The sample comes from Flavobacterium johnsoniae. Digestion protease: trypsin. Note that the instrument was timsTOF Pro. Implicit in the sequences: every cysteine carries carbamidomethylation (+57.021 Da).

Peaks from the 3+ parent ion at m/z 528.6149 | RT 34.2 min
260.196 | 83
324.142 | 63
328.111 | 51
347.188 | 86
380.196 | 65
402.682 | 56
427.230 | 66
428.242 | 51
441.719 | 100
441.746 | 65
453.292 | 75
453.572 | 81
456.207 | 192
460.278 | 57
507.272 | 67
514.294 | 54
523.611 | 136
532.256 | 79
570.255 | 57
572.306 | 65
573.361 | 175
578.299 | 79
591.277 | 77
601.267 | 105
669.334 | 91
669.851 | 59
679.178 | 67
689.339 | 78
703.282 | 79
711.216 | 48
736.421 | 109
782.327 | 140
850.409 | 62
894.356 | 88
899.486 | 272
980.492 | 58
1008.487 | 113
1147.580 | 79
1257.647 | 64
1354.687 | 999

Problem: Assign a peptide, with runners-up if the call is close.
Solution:
1. TKPDDKYYLLAEK | firm, 99%

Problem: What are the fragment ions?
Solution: 347.188 y(3), 460.278 y(4), 573.361 y(5), 736.421 y(6), 899.486 y(7), 514.294 y(8)^2, 1257.647 y(10), 1354.687 y(11), 669.334 y(11)-NH3^2, 328.111 internal PDD, 456.207 internal KPDD, 570.255 internal DKYY

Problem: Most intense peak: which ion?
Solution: The peak at m/z 1354.687 is assigned to y(11), which represents the last 11 residues (PDDKYYLLAEK), charge 1+.

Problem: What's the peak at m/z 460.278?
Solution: The peak at m/z 460.278 is assigned to y(4), which represents the last 4 residues (LAEK), charge 1+.